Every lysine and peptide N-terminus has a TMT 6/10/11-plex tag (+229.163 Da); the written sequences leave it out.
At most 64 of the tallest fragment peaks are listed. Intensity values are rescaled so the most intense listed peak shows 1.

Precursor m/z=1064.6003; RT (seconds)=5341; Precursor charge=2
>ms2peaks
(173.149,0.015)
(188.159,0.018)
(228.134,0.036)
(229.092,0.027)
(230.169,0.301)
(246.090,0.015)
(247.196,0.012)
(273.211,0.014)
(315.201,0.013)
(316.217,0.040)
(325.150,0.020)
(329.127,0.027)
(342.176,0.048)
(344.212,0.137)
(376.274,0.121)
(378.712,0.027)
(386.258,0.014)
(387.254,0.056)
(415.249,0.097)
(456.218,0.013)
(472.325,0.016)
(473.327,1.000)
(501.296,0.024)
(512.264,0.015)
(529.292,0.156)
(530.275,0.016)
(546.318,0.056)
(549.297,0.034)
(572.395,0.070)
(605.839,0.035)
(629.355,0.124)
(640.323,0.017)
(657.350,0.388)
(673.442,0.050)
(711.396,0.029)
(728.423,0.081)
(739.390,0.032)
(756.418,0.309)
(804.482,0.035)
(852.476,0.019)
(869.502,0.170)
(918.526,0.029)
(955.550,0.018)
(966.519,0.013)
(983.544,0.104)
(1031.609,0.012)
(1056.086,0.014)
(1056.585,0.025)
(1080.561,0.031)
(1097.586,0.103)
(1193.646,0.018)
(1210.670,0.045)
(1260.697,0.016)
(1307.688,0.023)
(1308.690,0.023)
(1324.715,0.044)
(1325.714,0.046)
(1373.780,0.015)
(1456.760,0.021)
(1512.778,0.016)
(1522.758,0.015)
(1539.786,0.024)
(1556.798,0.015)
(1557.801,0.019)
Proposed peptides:
  NANQVLNNLNMTVPK, probability 0.99
Mods: only the fixed ones; Molecular formula: C86[13C]8H160N24[15N]2O27S; Monoisotopic mass: 2127.1876 Da; Share of listed intensity explained: 90%; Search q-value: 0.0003; Measured neutral mass: 2127.186 Da
What each peak is: y1 at 376.274 | y2 at 473.327 | y3 at 572.395 | y4 at 673.442 | y5 at 804.482 | y6 at 918.526 | y7 at 1031.609 | b1 at 344.212 | b2 at 415.249 | b3 at 529.292 | b4 at 657.350 | b5 at 756.418 | b6 at 869.502 | b7 at 983.544 | b8 at 1097.586 | b9 at 1210.670 | b10 at 1324.715 | b12 at 1556.798 | b3-NH3 at 512.264 | b4-NH3 at 640.323 | b5-NH3 at 739.390 | b6-NH3 at 852.476 | b7-NH3 at 966.519 | b8-NH3 at 1080.561 | b9-NH3 at 1193.646 | b10-NH3 at 1307.688 | b12-NH3 at 1539.786 | a1 at 316.217 | a2 at 387.254 | a3 at 501.296 | a4 at 629.355 | a5 at 728.423 | a7 at 955.550 | precursor-NH3(2+) at 1056.086 | int(QV) at 228.134 | int(NN) at 229.092 | int(NM) at 246.090 | int(NQV) at 342.176 | int(NNLN) at 456.218 | tag ion at 230.169 | precursor-NH3(2+) M+1 at 1056.585 | b10-NH3 M+1 at 1308.690 | b10 M+1 at 1325.714 | b12 M+1 at 1557.801

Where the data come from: The origin of the sample is Drosophila melanogaster. Digest: trypsin. Acquisition details: instrument Orbitrap Fusion, fragmentation HCD.